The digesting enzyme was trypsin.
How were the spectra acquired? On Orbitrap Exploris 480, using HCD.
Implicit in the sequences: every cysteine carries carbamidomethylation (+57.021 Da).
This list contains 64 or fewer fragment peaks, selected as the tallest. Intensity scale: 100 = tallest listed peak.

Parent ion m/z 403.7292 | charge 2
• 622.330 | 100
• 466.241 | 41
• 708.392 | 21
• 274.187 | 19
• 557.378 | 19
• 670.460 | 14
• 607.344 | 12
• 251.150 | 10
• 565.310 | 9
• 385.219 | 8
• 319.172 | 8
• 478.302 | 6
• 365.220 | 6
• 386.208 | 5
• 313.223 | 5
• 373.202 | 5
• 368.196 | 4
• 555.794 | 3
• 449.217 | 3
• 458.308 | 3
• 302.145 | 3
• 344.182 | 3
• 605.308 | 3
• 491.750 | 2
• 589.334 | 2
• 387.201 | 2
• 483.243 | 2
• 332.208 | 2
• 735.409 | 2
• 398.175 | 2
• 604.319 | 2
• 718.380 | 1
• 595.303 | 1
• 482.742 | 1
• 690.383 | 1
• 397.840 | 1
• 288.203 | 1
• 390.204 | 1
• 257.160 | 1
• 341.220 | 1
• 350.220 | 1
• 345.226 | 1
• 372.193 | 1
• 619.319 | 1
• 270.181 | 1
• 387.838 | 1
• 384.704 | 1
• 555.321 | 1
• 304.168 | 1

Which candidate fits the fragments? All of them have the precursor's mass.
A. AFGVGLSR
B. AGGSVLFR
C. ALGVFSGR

Chosen: C (ALGVFSGR). Tally of matched b and y ions: 1 for A, 2 for B and 6 for C.

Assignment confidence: high
Peak assignments:
* 270.181 = internal LGV
* 302.145 = y3-NH3
* 304.168 = internal GVF
* 313.223 = a4
* 319.172 = y3
* 341.220 = b4
* 449.217 = y4-NH3
* 466.241 = y4
* 565.310 = y5
* 604.319 = y6-H2O
* 605.308 = y6-NH3
* 622.330 = y6
* 718.380 = y7-NH3
* 735.409 = y7